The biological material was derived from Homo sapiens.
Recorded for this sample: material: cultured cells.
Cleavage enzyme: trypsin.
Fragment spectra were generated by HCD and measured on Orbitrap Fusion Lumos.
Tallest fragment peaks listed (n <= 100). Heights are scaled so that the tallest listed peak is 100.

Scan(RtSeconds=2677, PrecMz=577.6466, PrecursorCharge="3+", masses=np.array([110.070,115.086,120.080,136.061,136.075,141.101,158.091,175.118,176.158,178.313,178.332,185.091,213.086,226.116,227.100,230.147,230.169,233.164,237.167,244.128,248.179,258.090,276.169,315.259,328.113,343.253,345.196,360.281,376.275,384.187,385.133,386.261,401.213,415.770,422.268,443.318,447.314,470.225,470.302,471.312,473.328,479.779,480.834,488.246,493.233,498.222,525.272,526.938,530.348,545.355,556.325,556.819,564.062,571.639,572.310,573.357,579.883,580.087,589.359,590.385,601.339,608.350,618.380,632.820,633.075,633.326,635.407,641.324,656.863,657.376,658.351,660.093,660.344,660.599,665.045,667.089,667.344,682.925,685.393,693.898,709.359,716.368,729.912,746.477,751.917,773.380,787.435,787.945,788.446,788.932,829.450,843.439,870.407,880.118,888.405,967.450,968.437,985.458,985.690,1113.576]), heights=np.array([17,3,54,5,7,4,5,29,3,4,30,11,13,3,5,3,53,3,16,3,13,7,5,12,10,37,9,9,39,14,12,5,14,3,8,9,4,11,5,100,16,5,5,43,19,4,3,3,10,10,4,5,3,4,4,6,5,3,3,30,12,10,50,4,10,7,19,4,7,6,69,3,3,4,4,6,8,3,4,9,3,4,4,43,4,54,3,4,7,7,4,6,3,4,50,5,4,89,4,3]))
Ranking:
#1 IQFK[TMT6plex]PDDGISPER	high, 99%
Molecular formula: C74[13C]4H124N19[15N]O24; Monoisotopic mass: 1729.9202 Da; Species: Homo sapiens; Observed mass: 1729.918 Da
Fragment ions: 120.080 immonium F; 158.091 y1-NH3+; 175.118 y1+; 185.091 SP internal; 213.086 PD internal; 230.169 cleaved tag; 328.113 PDD internal; 384.187 y3-NH3+; 385.133 PDDG internal; 401.213 y3+; 422.268 b5++; 479.779 b6++; 488.246 y4+; 493.233 y9++; 498.222 PDDGI internal; 571.639 prec-H2O+++; 641.324 y6-NH3+; 656.863 b10-H2O++; 658.351 y6+; 746.477 b4+; 773.380 y7+; 888.405 y8+; 967.450 y9-H2O+; 968.437 y9-NH3+; 985.458 y9+; 1113.576 b8-NH3+